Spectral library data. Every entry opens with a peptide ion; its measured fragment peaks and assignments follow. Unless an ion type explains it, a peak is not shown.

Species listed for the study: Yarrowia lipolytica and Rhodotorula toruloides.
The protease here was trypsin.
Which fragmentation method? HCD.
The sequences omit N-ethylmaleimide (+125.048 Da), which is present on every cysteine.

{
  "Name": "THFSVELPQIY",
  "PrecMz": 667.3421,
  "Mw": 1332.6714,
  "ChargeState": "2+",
  "ms2": [[814.414,1000,"b7"],[1039.525,735,"b9"],[226.119,473,"internal PQ"],[701.329,323,"b6"],[520.276,293,"y4"],[295.166,149,"y2"],[339.204,148,"internal LPQ"],[796.402,138,"b7-H2O"],[182.081,102,"y1"],[786.419,80,"a7"],[136.076,80,"Y immonium"],[554.275,69,"b5-H2O"],[120.081,69,"F immonium"],[386.184,66,"b3"],[503.254,64,"y4-NH3"],[572.284,57,"b5"],[456.236,55,"b8++"],[1152.617,47,"b10"],[239.115,47,"b2"],[576.808,43,"b10++"],[473.213,37,"b4"],[1011.524,36,"a9"],[198.124,31,"internal PQ-CO"],[407.710,27,"b7++"]]
}
Confidence in the match: 99%

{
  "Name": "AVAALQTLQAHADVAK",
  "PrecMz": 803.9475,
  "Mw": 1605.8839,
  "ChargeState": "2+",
  "ms2": [[1053.564,1000,"y10"],[1181.628,774,"y11"],[313.185,695,"b4"],[242.148,537,"b3"],[839.440,474,"y8"],[1294.706,414,"y12"],[952.519,395,"y9"],[1164.609,386,"y11-NH3"],[683.374,351,"y13++"],[640.339,350,"y6"],[718.902,342,"y14++"],[711.376,308,"y7"],[171.112,294,"b2"],[285.191,284,"a4"],[1163.598,273,"y11-H2O"],[218.148,185,"y2"],[147.111,179,"y1"],[143.117,153,"a2"]]
}
Confidence in the match: 99%

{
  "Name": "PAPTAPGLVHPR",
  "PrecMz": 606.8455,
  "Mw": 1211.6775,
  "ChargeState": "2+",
  "ms2": [[522.801,1000,"y10++"],[775.458,982,"y7"],[1044.597,317,"y10"],[388.229,224,"y7++"],[846.495,199,"y8"],[252.133,189,"internal APT-H2O"],[169.096,171,"b2"],[947.542,160,"y9"],[423.750,122,"y8++"],[270.143,121,"internal APT"],[420.224,102,"b5-H2O"],[438.233,97,"b5"],[141.101,94,"a2"],[558.319,91,"y11++"],[199.106,81,"internal PT"],[181.096,72,"internal PT-H2O"],[513.795,71,"y10-H2O++"],[409.229,63,"y3"],[272.170,61,"y2"],[678.405,58,"y6"],[171.111,52,"internal GL"],[268.164,45,"internal PGL"],[508.295,41,"y4"]]
}
Confidence in the match: 99%

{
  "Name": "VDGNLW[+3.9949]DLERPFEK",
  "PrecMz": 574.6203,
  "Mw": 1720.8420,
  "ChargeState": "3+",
  "ms2": [[811.892,1000,"y13++"],[754.379,919,"y12++"],[187.106,192,"a2"],[215.101,184,"b2"],[612.306,183,"y9++"],[803.381,159,"y13-NH3++"],[668.846,150,"y10++"],[802.887,144,"y13-H2O++"],[1033.528,138,"y8"],[1223.601,117,"y9"],[918.503,89,"y7"],[745.866,85,"y12-NH3++"],[287.097,77,"internal DGN"],[725.869,76,"y11++"],[147.112,61,"y1"],[520.276,60,"y4"],[676.378,52,"y5"],[603.792,51,"y9-NH3++"],[805.414,51,"y6"],[517.266,38,"y8++"],[568.613,37,"p-H2O+++"],[172.070,34,"internal GN"]]
}
Confidence in the match: 90%